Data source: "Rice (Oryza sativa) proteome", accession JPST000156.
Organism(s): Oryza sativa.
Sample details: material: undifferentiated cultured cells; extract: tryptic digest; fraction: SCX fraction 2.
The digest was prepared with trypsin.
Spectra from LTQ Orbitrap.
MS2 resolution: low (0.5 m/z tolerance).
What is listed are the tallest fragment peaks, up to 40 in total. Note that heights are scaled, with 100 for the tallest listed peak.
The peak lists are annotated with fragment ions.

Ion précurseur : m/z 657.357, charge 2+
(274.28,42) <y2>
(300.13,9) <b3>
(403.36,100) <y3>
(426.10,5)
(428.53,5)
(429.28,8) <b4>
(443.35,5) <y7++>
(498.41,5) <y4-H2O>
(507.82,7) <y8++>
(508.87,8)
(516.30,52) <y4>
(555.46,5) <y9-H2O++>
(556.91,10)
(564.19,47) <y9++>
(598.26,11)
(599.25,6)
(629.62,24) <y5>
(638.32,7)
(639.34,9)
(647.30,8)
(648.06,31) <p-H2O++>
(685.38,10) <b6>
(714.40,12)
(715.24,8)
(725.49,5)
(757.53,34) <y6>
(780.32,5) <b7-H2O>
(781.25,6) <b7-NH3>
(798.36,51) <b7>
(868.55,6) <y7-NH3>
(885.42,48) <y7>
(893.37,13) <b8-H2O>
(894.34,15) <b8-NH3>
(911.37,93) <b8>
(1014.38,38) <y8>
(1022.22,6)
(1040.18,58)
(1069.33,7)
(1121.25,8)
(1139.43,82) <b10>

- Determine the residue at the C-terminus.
  R (arginine).

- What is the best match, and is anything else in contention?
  {"DALEQQLLEVR": "99%"}

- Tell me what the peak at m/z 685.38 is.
  At m/z 685.38: b6, corresponding to the first 6 residues (DALEQQ), charge 1+.

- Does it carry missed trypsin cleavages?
  The peptide contains none.

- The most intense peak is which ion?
  The identity of the m/z 403.36 peak is y3: the last 3 residues (EVR), charge 1+.